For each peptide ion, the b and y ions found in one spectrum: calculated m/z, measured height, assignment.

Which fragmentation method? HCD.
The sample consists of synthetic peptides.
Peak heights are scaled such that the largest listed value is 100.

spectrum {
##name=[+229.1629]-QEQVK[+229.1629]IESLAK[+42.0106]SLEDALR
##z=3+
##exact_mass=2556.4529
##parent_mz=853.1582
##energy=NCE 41
> 175.119 63 y1
> 288.203 7 y2
> 358.229 28 b1
> 359.240 100 y3
> 474.267 23 y4
> 487.271 27 b2
> 536.332 43 b5(2+)
> 592.874 20 b6(2+)
> 615.330 29 b3
> 657.395 24 b7(2+)
> 700.911 39 b8(2+)
> 714.398 17 b4
> 716.394 8 y6
> 757.453 18 b9(2+)
> 792.972 21 b10(2+)
> 803.426 19 y7
> 878.024 16 b11(2+)
> 921.540 8 b12(2+)
> 922.538 8 y14(2+)
> 972.072 5 y15(2+)
> 973.531 11 y8
> 1044.568 15 y9
> 1100.117 8 b15(2+)
> 1100.623 10 y17(2+)
> 1244.684 16 y11
> 1373.727 12 y12
> 1486.811 10 y13
}

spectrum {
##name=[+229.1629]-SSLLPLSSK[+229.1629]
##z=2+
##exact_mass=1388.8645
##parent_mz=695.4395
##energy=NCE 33
> 317.202 14 b1
> 376.276 11 y1
> 404.234 16 b2
> 463.308 11 y2
> 517.318 49 b3
> 550.340 16 y3
> 630.402 84 b4
> 663.424 8 y4
> 760.477 100 y5
> 840.539 5 b6
> 873.561 16 y6
> 927.571 3 b7
> 986.645 5 y7
> 1073.677 5 y8
}

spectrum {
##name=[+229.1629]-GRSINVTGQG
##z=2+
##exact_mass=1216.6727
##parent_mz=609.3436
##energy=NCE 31
> 204.098 15 y2
> 261.119 15 y3
> 362.167 7 y4
> 379.230 11 b5(2+)
> 428.764 21 b6(2+)
> 479.288 44 b7(2+)
> 507.798 36 b8(2+)
> 571.828 100 b9(2+)
> 757.452 10 b5
> 856.520 19 b6
> 957.568 23 b7
> 1014.589 26 b8
}

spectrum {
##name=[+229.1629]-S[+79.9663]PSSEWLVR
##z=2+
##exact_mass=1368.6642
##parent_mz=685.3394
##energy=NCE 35
> 175.119 72 y1
> 274.187 9 y2
> 387.271 7 y3
> 397.169 79 b1
> 573.351 40 y4
> 702.393 5 y5
> 789.425 9 y6
> 797.328 11 b5
> 876.457 8 y7
> 973.510 100 y8
> 983.407 9 b6
> 1195.560 4 b8
}

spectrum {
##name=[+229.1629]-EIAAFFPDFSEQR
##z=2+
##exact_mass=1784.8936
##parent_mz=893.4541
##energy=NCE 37
> 175.119 26 y1
> 303.178 44 y2
> 359.213 85 b1
> 432.220 3 y3
> 472.297 44 b2
> 519.252 5 y4
> 543.334 54 b3
> 614.371 68 b4
> 666.321 100 y5
> 761.440 62 b5
> 781.348 4 y6
> 878.400 28 y7
> 908.508 37 b6
> 1025.469 16 y8
> 1120.588 16 b8
> 1172.537 16 y9
> 1243.574 18 y10
> 1267.656 2 b9
> 1314.611 25 y11
> 1354.688 1 b10
> 1427.695 18 y12
> 1483.731 2 b11
> 1611.789 3 b12
}

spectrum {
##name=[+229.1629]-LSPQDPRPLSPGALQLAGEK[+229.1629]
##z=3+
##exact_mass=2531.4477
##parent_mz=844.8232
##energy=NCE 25
> 343.254 1 b1
> 430.286 1 b2
> 770.425 53 b5
> 882.022 100 y15(2+)
}

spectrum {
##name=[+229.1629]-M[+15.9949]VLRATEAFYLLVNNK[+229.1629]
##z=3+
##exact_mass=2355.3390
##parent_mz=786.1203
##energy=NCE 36
> 302.684 2 y3(2+)
> 352.219 3 y4(2+)
> 373.233 2 b4(2+)
> 376.276 28 y1
> 377.206 1 b1
> 408.761 2 y5(2+)
> 465.303 1 y6(2+)
> 476.274 1 b2
> 490.319 32 y2
> 523.797 6 b7(2+)
> 559.315 7 b8(2+)
> 589.358 2 b3
> 604.362 100 y3
> 632.850 22 b9(2+)
> 703.430 74 y4
> 714.381 52 b10(2+)
> 745.459 1 b4
> 770.932 50 y11(2+)
> 816.514 45 y5
> 827.465 22 b12(2+)
> 877.000 5 b13(2+)
> 929.598 18 y6
> 934.021 2 b14(2+)
> 941.043 3 y14(2+)
> 990.578 6 y15(2+)
> 1046.587 3 b7
> 1092.661 9 y7
> 1117.624 2 b8
> 1239.730 3 y8
> 1264.692 7 b9
> 1310.767 3 y9
> 1427.755 4 b10
> 1439.810 1 y10
> 1540.839 4 b11
> 1611.894 1 y12
> 1653.924 1 b12
}

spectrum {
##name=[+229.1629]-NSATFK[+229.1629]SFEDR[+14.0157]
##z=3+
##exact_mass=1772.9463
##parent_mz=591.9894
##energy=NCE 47
> 189.135 100 y1
> 304.162 34 y2
> 344.213 24 b1
> 431.245 23 b2
> 433.204 3 y3
> 502.282 17 b3
> 512.785 1 y6(2+)
> 554.332 5 b6(2+)
> 580.273 3 y4
> 586.319 4 y7(2+)
> 597.848 3 b7(2+)
> 603.330 15 b4
> 636.843 1 y8(2+)
> 667.305 7 y5
> 715.878 1 y10(2+)
> 750.398 7 b5
> 793.417 2 b10(2+)
}

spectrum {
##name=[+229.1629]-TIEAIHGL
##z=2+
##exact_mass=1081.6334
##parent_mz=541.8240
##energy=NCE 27
> 189.123 2 y2
> 326.182 55 y3
> 331.218 2 b1
> 439.266 3 y4
> 447.766 100 b6(2+)
> 476.277 48 b7(2+)
> 510.303 3 y5
> 573.345 7 b3
> 644.382 28 b4
> 757.466 97 b5
> 894.525 1 b6
}